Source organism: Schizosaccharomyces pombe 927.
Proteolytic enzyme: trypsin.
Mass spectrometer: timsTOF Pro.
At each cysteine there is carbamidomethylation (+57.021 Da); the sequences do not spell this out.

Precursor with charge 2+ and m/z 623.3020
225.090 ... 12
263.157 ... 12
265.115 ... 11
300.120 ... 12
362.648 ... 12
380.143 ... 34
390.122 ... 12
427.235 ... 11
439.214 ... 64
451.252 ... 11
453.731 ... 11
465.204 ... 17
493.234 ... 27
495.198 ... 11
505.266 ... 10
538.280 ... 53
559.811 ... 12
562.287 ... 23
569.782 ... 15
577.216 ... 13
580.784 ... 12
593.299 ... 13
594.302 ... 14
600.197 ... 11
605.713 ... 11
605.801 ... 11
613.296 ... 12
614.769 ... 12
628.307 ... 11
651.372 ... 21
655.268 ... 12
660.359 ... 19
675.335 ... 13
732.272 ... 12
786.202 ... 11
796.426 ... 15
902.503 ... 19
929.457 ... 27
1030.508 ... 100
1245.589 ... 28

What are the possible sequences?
{"SQTDYIVYEK": 0.99}

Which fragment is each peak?
y3 +YEK = 439.21, y4 +V = 538.28, y5 +I = 651.37, y7 +DY = 929.46, y8 +T = 1030.51, y6-18 = 796.43, b3-17 = 300.12, b5-18 = 577.22, parent = 1245.59, int. TDY = 380.14, int. IVYE = 505.27